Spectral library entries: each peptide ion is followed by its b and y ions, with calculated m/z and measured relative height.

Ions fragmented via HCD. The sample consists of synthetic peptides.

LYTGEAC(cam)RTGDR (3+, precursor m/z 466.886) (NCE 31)
175.119 : 10 y1+
277.155 : 5 b2+
418.196 : 7 y7++
448.215 : 2 y4+
482.717 : 2 y8++
511.228 : 18 y9++
561.751 : 100 y10++
643.283 : 33 y11++

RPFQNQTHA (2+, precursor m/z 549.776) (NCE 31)
227.114 : 70 y2+
254.161 : 9 b2+
322.169 : 5 b5++
328.162 : 14 y3+
386.198 : 7 b6++
401.230 : 4 b3+
436.722 : 10 b7++
505.252 : 26 b8++
529.288 : 9 b4+
570.263 : 5 y5+
643.331 : 14 b5+
698.322 : 2 y6+
771.390 : 31 b6+
872.437 : 100 b7+
942.443 : 9 y8+

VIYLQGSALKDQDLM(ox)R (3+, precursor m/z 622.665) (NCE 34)
175.119 : 20 y1+
213.160 : 100 b2+
322.154 : 5 y2+
376.223 : 31 b3+
435.238 : 30 y3+
461.227 : 12 y7++
489.307 : 3 b4+
517.769 : 9 y8++
550.265 : 10 y4+
553.287 : 9 y9++
596.803 : 11 y10++
625.314 : 49 y11++
678.324 : 26 y5+
689.343 : 40 y12++
716.378 : 2 b13++
745.885 : 45 y13++
793.351 : 40 y6+
827.417 : 64 y14++
883.959 : 8 y15++
921.446 : 33 y7+
1034.530 : 17 y8+
1105.567 : 11 y9+
1192.599 : 6 y10+
1249.620 : 20 y11+
1377.679 : 5 y12+
1490.763 : 2 y13+

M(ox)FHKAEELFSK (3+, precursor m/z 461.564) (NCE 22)
147.113 : 18 y1+
234.145 : 17 y2+
247.652 : 3 y4++
280.636 : 6 b4++
295.111 : 12 b2+
316.155 : 10 b5++
376.695 : 1 y6++
380.676 : 20 b6++
381.213 : 23 y3+
412.213 : 3 y7++
432.170 : 9 b3+
445.197 : 19 b7++
476.261 : 34 y8++
494.297 : 23 y4+
501.739 : 19 b8++
544.790 : 100 y9++
560.265 : 4 b4+
575.273 : 15 b9++
618.325 : 31 y10++
623.340 : 31 y5+
631.302 : 2 b5+
752.383 : 9 y6+
760.345 : 2 b6+
823.420 : 7 y7+
889.387 : 2 b7+
951.515 : 2 y8+
1002.471 : 2 b8+

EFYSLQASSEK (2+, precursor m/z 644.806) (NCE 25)
147.113 : 5 y1+
276.155 : 3 y2+
277.118 : 42 b2+
363.187 : 15 y3+
381.703 : 2 y7++
425.219 : 3 y8++
440.182 : 7 b3+
450.219 : 28 y4+
506.751 : 31 y9++
521.257 : 57 y5+
527.214 : 4 b4+
580.285 : 4 y10++
640.298 : 2 b5+
649.315 : 86 y6+
762.399 : 50 y7+
768.356 : 2 b6+
839.393 : 1 b7+
849.431 : 100 y8+
1012.495 : 81 y9+
1159.563 : 2 y10+

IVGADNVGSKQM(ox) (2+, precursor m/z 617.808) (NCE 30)
166.053 : 13 y1+
213.160 : 45 b2+
270.181 : 24 b3+
294.112 : 6 y2+
341.218 : 5 b4+
422.207 : 16 y3+
456.245 : 5 b5+
509.239 : 13 y4+
561.266 : 16 y11++
566.260 : 100 y5+
570.288 : 4 b6+
665.329 : 16 y6+
669.357 : 6 b7+
779.372 : 20 y7+
894.399 : 23 y8+
965.436 : 6 y9+
1022.457 : 90 y10+
1121.526 : 7 y11+

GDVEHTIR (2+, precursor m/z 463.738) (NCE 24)
173.056 : 8 b2+
175.119 : 25 y1+
263.658 : 29 y4++
272.124 : 26 b3+
288.203 : 10 y2+
328.180 : 21 y5++
377.714 : 100 y6++
389.251 : 37 y3+
401.167 : 9 b4+
435.227 : 20 y7++
526.310 : 76 y4+
538.226 : 14 b5+
639.273 : 8 b6+
655.352 : 63 y5+
752.357 : 8 b7+
754.421 : 13 y6+

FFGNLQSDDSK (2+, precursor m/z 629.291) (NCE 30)
147.113 : 20 y1+
234.145 : 19 y2+
295.144 : 22 b2+
349.172 : 6 y3+
352.166 : 6 b3+
464.199 : 11 y4+
466.208 : 2 b4+
551.231 : 25 y5+
555.757 : 8 y10++
579.293 : 2 b5+
679.289 : 24 y6+
792.373 : 17 y7+
906.416 : 12 y8+
963.438 : 100 y9+
1110.506 : 15 y10+

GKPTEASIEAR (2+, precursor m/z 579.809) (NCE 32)
175.119 : 3 y1+
186.124 : 23 b2+
246.156 : 13 y2+
283.176 : 2 b3+
375.199 : 3 y3+
438.725 : 1 y8++
487.251 : 100 y9++
488.283 : 4 y4+
513.267 : 1 b5+
551.299 : 2 y10++
575.315 : 14 y5+
646.352 : 22 y6+
775.394 : 31 y7+
876.442 : 31 y8+
913.463 : 1 b9+
973.495 : 79 y9+

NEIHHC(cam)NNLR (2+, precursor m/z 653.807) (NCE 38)
175.119 : 26 y1+
244.093 : 54 b2+
288.203 : 4 y2+
357.177 : 11 b3+
402.246 : 4 y3+
407.193 : 32 y6++
453.188 : 1 b7++
475.722 : 29 y7++
494.236 : 8 b4+
510.209 : 2 b8++
516.289 : 13 y4+
532.264 : 4 y8++
631.295 : 2 b5+
676.320 : 59 y5+
813.378 : 100 y6+
950.437 : 47 y7+
1019.411 : 2 b8+
1063.521 : 7 y8+

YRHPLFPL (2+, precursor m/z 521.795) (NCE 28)
229.155 : 100 y2+
334.187 : 12 b5++
376.223 : 18 y3+
407.722 : 15 b6++
456.248 : 7 b7++
457.231 : 10 b3+
586.360 : 3 y5+
667.367 : 29 b5+
814.436 : 85 b6+